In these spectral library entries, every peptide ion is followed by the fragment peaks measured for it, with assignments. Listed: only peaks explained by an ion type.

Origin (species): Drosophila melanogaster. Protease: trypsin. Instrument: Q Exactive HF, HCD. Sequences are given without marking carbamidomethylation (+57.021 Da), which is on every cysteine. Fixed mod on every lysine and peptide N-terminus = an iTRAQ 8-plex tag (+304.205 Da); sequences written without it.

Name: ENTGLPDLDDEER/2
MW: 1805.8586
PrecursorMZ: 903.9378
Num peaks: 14
102.054 20 imm. E
112.086 24 imm. R-NH3
158.091 11 y1-NH3
175.118 100 y1
287.130 8 y2-NH3
304.157 45 y2
305.207 38 whole tag
433.200 37 y3
434.250 46 b1
548.223 24 y4
548.293 8 b2
706.350 8 b4
776.331 36 y6
988.415 13 y8
P(correct): 0.99

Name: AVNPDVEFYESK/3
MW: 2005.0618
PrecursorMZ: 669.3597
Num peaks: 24
102.055 22 imm. E
136.075 100 imm. Y
185.092 5 int. PD-CO
213.086 47 int. PD
229.117 5 int. VE
265.116 5 int. YE-CO
293.111 5 int. YE
305.207 19 whole tag
312.154 9 int. PDV
327.128 4 int. NPD
348.250 3 a1
376.245 35 b1
447.316 3 a2
451.315 25 y1
475.313 32 b2
538.346 31 y2
589.357 58 b3
649.376 4 y3-H2O
667.387 18 y3
801.437 35 b5
830.446 13 y4
900.492 4 b6
1029.540 17 b7
1176.597 4 b8
P(correct): 0.99